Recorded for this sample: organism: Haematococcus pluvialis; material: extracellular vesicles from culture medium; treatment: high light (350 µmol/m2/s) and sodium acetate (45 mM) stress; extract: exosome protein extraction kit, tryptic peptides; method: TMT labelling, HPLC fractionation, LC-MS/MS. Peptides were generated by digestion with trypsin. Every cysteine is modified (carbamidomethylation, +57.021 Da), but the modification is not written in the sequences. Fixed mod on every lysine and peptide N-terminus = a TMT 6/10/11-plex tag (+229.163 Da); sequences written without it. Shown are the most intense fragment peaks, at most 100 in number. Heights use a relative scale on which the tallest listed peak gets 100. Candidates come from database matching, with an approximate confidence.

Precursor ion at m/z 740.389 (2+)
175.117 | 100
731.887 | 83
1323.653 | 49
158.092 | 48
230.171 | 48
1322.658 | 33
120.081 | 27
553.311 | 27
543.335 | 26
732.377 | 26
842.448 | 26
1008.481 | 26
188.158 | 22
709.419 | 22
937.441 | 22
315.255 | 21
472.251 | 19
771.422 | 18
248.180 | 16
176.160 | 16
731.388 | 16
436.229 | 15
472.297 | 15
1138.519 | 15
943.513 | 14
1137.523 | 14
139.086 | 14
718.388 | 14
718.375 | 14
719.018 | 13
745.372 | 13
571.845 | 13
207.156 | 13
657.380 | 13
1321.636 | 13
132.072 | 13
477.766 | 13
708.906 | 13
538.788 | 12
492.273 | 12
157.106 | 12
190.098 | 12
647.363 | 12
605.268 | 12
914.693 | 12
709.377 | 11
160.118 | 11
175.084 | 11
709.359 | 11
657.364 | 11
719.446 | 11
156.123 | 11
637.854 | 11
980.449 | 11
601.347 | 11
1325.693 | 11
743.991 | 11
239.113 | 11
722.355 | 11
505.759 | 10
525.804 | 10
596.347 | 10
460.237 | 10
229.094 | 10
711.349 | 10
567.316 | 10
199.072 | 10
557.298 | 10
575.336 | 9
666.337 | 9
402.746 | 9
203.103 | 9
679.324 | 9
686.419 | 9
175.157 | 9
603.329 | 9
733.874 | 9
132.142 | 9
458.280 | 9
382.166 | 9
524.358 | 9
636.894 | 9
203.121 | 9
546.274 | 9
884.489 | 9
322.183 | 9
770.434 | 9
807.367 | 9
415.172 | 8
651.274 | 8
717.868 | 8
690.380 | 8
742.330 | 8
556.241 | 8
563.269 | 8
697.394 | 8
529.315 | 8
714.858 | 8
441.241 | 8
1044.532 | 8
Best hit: LEANNATTNFR - 0.99
Mods: only the fixed ones
Calculated monoisotopic mass: 1478.7680 Da
Backbone bonds with an ion: 10 of 10
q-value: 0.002
Specificity: one end was not made by the enzyme
Peaks accounted for:
m/z 175.117: y1
m/z 322.183: y2
m/z 436.229: y3
m/z 709.359: y6
m/z 937.441: y8
m/z 1008.481: y9
m/z 1137.523: y10
m/z 472.297: b2
m/z 543.335: b3
m/z 657.380: b4
m/z 771.422: b5
m/z 842.448: b6
m/z 943.513: b7
m/z 1044.532: b8
m/z 157.106: y1-H2O
m/z 158.092: y1-NH3
m/z 315.255: a1
m/z 731.388: precursor-H2O 2+
m/z 731.887: precursor-NH3 2+
m/z 120.081: imm F
m/z 230.171: cleaved tag
m/z 1138.519: y10 13C